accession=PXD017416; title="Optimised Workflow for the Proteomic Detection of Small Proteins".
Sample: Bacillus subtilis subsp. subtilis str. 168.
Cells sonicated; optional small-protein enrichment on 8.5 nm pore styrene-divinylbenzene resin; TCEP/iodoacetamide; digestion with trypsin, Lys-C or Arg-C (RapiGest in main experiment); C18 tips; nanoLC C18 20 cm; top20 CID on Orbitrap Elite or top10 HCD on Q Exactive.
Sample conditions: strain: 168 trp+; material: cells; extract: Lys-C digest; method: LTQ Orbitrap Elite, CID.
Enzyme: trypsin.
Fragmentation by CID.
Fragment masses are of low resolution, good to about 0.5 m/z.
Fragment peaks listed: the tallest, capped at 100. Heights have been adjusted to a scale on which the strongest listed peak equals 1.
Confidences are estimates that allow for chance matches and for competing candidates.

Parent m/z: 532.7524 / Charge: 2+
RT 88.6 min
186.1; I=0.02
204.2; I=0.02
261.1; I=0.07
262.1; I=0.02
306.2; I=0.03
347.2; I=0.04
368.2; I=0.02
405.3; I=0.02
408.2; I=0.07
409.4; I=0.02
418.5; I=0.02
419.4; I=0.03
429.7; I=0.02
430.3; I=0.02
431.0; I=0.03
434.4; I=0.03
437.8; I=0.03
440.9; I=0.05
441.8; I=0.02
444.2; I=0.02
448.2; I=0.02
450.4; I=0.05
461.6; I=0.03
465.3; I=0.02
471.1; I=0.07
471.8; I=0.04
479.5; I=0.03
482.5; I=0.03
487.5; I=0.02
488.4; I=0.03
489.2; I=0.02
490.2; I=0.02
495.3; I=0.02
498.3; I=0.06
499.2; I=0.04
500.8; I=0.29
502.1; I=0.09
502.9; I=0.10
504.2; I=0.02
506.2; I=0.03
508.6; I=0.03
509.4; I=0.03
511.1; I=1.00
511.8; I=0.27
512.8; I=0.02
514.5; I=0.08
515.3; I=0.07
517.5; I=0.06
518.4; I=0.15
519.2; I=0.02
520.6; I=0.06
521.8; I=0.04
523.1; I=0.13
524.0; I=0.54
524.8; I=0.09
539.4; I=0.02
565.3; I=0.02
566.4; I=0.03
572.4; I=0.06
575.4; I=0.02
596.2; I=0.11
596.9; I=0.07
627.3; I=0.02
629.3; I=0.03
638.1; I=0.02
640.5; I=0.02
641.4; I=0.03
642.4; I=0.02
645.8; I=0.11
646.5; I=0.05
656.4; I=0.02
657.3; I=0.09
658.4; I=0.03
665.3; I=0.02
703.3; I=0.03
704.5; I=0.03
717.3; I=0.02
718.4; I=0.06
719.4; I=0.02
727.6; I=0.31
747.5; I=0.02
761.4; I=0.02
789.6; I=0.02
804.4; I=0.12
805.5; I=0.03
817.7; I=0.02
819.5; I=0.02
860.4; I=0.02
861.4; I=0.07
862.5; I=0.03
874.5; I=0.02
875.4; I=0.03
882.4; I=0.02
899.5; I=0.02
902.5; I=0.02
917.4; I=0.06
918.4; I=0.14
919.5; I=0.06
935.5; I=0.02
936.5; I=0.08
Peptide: [Carbamyl]-FRYM[Oxidation]FGGK (leaning, 80%)
Annotated peaks: 204.2 -> y2 | 261.1 -> y3 | 408.2 -> y4 | 718.4 -> y6 | 874.5 -> y7 | 347.2 -> b2 | 657.3 -> b4 | 804.4 -> b5 | 861.4 -> b6 | 918.4 -> b7 | 186.1 -> y2-H2O | 524.0 -> parent-H2O++ | 409.4 -> y4 isotope | 658.4 -> b4 isotope | 719.4 -> y6 isotope | 805.5 -> b5 isotope | 862.5 -> b6 isotope | 919.5 -> b7 isotope